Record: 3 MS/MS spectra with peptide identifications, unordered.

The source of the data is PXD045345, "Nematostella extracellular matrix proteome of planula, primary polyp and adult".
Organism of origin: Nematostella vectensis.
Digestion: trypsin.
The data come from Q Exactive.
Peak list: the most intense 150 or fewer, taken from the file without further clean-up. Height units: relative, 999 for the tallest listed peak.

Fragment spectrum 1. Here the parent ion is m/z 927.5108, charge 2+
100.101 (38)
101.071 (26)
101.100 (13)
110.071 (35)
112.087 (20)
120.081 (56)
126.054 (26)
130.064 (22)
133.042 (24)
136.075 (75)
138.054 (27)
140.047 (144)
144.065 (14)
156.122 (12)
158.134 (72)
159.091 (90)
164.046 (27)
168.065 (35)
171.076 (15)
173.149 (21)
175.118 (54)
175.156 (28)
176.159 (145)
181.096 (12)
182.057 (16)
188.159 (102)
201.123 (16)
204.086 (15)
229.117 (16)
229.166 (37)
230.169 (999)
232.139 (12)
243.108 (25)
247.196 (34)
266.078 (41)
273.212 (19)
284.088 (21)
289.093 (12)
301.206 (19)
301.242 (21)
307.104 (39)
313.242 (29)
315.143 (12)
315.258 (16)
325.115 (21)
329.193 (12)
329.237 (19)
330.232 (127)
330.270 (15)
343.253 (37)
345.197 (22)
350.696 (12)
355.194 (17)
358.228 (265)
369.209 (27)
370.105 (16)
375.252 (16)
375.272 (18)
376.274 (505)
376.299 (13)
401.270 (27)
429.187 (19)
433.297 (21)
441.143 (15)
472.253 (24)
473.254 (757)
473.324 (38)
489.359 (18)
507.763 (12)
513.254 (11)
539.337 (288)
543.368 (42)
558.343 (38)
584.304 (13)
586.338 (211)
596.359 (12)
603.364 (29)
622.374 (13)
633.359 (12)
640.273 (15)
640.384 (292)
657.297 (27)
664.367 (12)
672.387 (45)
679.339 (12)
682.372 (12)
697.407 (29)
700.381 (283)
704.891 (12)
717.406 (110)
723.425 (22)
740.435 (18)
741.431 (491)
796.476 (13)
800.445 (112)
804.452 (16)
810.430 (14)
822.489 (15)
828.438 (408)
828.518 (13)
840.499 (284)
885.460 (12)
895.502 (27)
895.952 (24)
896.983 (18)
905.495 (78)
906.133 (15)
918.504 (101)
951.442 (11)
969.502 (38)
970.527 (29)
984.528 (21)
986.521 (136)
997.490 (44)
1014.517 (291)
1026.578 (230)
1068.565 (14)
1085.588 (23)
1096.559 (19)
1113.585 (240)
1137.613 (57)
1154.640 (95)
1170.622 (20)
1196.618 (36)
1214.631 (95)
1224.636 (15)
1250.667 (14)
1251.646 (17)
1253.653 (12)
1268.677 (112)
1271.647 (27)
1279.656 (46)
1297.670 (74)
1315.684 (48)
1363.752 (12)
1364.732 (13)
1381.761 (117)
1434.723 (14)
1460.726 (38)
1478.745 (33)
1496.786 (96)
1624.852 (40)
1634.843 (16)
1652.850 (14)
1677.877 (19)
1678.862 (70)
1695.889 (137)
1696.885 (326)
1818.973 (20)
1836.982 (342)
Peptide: (tmt)-QDLNQWVTTYK(tmt) (confidence 99%)
Theoretical neutral mass: 1853.0089 Da
Mass error: -1.0 ppm
Intensity explained: 68%
Backbone bonds with an ion: 10 of 10
Stretches of unproven order: none
Peak identities:
m/z 376.27: y(1)
m/z 539.34: y(2)
m/z 640.38: y(3)
m/z 741.43: y(4)
m/z 840.50: y(5)
m/z 1026.58: y(6)
m/z 1154.64: y(7)
m/z 1268.68: y(8)
m/z 1381.76: y(9)
m/z 1496.79: y(10)
m/z 358.23: b(1)
m/z 473.25: b(2)
m/z 586.34: b(3)
m/z 700.38: b(4)
m/z 828.44: b(5)
m/z 1014.52: b(6)
m/z 1113.59: b(7)
m/z 1214.63: b(8)
m/z 1315.68: b(9)
m/z 1478.75: b(10)
m/z 622.37: y(3)-H2O
m/z 723.43: y(4)-H2O
m/z 822.49: y(5)-H2O
m/z 1137.61: y(7)-NH3
m/z 1250.67: y(8)-H2O
m/z 1251.65: y(8)-NH3
m/z 1363.75: y(9)-H2O
m/z 1364.73: y(9)-NH3
m/z 682.37: b(4)-H2O
m/z 810.43: b(5)-H2O
m/z 997.49: b(6)-NH3
m/z 1096.56: b(7)-NH3
m/z 1196.62: b(8)-H2O
m/z 1297.67: b(9)-H2O
m/z 1460.73: b(10)-H2O
m/z 330.23: a(1)
m/z 558.34: a(3)
m/z 672.39: a(4)
m/z 800.45: a(5)
m/z 986.52: a(6)
m/z 1085.59: a(7)
m/z 918.50: precursor-H2O++
m/z 201.12: int(VT)
m/z 229.12: int(DL)
m/z 243.11: int(NQ)
m/z 315.14: int(QW)
m/z 429.19: int(NQW)
m/z 101.07: imm Q
m/z 136.08: imm Y
m/z 159.09: imm W
m/z 230.17: cleaved tag

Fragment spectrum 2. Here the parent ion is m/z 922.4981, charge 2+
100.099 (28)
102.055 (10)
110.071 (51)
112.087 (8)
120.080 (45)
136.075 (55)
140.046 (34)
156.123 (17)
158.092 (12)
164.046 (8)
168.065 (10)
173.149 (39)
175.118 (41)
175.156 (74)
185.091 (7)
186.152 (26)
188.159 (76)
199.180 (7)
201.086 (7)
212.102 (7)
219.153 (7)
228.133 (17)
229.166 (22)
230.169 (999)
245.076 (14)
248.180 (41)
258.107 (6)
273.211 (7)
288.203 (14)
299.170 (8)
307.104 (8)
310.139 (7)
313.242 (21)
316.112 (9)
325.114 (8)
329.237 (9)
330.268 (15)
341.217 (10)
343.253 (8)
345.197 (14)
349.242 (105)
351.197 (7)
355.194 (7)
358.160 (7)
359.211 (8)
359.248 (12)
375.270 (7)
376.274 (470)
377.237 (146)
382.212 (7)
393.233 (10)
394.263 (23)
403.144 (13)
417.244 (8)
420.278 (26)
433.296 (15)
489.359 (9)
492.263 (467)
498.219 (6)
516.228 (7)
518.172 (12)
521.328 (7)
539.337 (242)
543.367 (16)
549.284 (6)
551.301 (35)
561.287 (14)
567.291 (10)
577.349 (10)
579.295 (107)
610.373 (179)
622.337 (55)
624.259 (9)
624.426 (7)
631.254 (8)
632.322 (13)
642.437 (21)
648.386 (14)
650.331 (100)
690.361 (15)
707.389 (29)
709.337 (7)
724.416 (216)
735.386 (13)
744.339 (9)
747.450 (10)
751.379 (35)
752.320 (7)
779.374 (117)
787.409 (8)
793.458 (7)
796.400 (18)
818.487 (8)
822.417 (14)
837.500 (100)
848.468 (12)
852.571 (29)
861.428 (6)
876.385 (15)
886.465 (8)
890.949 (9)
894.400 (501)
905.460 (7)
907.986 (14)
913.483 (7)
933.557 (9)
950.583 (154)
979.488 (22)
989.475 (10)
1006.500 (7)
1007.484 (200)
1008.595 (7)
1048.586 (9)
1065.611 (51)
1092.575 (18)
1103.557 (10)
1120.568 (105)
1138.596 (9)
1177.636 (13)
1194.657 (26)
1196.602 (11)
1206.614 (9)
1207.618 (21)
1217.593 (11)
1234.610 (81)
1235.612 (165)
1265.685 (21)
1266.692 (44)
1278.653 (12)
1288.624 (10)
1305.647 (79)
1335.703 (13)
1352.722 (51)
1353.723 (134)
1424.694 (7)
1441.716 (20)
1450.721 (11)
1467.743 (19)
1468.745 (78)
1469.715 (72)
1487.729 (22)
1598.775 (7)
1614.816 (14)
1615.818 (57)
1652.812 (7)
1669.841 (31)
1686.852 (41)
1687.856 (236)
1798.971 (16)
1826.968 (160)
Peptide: (tmt)-FDSAEDLLNAYK(tmt) (confidence 99%)
Theoretical neutral mass: 1842.9769 Da
Mass error: +2.6 ppm
Intensity explained: 69%
Backbone bonds with an ion: 11 of 11
Protein's organism: Nematostella vectensis
Stretches of unproven order: none
Peak identities:
m/z 376.27: y(1)
m/z 539.34: y(2)
m/z 610.37: y(3)
m/z 724.42: y(4)
m/z 837.50: y(5)
m/z 950.58: y(6)
m/z 1065.61: y(7)
m/z 1194.66: y(8)
m/z 1265.69: y(9)
m/z 1352.72: y(10)
m/z 1467.74: y(11)
m/z 377.24: b(1)
m/z 492.26: b(2)
m/z 579.30: b(3)
m/z 650.33: b(4)
m/z 779.37: b(5)
m/z 894.40: b(6)
m/z 1007.48: b(7)
m/z 1120.57: b(8)
m/z 1234.61: b(9)
m/z 1305.65: b(10)
m/z 359.25: y(1)-NH3
m/z 521.33: y(2)-H2O
m/z 707.39: y(4)-NH3
m/z 933.56: y(6)-NH3
m/z 1048.59: y(7)-NH3
m/z 1177.64: y(8)-NH3
m/z 1335.70: y(10)-NH3
m/z 561.29: b(3)-H2O
m/z 632.32: b(4)-H2O
m/z 876.39: b(6)-H2O
m/z 989.48: b(7)-H2O
m/z 1217.59: b(9)-NH3
m/z 1288.62: b(10)-NH3
m/z 349.24: a(1)
m/z 551.30: a(3)
m/z 622.34: a(4)
m/z 751.38: a(5)
m/z 979.49: a(7)
m/z 1092.58: a(8)
m/z 1206.61: a(9)
m/z 913.48: precursor-H2O++
m/z 201.09: int(AE)
m/z 228.13: int(LN)
m/z 245.08: int(ED)
m/z 299.17: int(LNA)
m/z 316.11: int(AED)
m/z 341.22: int(LLN)
m/z 358.16: int(EDL)
m/z 403.14: int(DSAE)
m/z 102.06: imm E
m/z 120.08: imm F
m/z 136.08: imm Y
m/z 230.17: cleaved tag

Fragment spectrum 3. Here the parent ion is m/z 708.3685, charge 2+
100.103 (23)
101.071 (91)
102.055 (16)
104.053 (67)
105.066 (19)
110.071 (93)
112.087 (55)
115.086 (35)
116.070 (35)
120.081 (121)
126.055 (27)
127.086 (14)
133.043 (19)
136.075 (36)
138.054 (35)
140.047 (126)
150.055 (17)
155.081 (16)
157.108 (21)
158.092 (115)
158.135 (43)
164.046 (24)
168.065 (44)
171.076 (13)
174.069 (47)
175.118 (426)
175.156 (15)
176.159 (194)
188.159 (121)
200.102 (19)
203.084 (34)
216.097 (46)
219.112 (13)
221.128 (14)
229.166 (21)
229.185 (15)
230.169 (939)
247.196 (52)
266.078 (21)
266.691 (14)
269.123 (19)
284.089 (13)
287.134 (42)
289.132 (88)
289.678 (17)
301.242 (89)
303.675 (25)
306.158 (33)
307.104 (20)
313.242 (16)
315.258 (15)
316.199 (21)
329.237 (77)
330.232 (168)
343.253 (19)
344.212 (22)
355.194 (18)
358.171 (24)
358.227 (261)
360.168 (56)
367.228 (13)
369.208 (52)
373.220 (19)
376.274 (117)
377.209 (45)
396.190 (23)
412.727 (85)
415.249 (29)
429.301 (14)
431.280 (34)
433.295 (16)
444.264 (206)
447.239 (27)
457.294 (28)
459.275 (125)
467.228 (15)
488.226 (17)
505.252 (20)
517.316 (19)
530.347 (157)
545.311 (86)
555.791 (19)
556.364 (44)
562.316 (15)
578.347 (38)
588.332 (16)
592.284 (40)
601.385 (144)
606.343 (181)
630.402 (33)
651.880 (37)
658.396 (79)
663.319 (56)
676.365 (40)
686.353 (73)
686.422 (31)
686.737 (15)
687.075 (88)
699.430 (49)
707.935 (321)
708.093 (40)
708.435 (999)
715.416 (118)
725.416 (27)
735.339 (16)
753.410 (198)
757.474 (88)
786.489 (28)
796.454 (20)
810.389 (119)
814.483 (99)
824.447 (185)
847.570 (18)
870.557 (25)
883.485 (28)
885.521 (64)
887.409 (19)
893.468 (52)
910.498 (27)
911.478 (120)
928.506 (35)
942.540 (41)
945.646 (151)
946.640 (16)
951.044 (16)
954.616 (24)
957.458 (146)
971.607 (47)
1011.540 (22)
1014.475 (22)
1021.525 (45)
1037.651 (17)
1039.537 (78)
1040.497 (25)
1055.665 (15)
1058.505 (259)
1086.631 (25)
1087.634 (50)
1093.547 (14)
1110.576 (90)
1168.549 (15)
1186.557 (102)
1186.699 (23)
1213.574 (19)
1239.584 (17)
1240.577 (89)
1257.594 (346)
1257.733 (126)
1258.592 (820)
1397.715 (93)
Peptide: (tmt)-QTFFASQAMR (confidence 99%)
Theoretical neutral mass: 1414.7230 Da
Mass error: -0.4 ppm
Intensity explained: 39%
Backbone bonds with an ion: 9 of 9
Protein's organism: Nematostella vectensis
Stretches of unproven order: none
Peak identities:
m/z 175.12: y(1)
m/z 306.16: y(2)
m/z 505.25: y(4)
m/z 592.28: y(5)
m/z 663.32: y(6)
m/z 810.39: y(7)
m/z 957.46: y(8)
m/z 1058.51: y(9)
m/z 358.23: b(1)
m/z 459.28: b(2)
m/z 606.34: b(3)
m/z 753.41: b(4)
m/z 824.45: b(5)
m/z 911.48: b(6)
m/z 1039.54: b(7)
m/z 1110.58: b(8)
m/z 157.11: y(1)-H2O
m/z 158.09: y(1)-NH3
m/z 289.13: y(2)-NH3
m/z 360.17: y(3)-NH3
m/z 488.23: y(4)-NH3
m/z 1040.50: y(9)-H2O
m/z 588.33: b(3)-H2O
m/z 893.47: b(6)-H2O
m/z 1021.53: b(7)-H2O
m/z 1093.55: b(8)-NH3
m/z 330.23: a(1)
m/z 431.28: a(2)
m/z 578.35: a(3)
m/z 725.42: a(4)
m/z 796.45: a(5)
m/z 883.49: a(6)
m/z 1011.54: a(7)
m/z 269.12: int(ASQ-H2O)
m/z 287.13: int(ASQ)
m/z 358.17: int(ASQA)
m/z 396.19: int(TFF)
m/z 467.23: int(TFFA)
m/z 101.07: imm Q
m/z 104.05: imm M
m/z 112.09: imm R-NH3
m/z 120.08: imm F
m/z 230.17: cleaved tag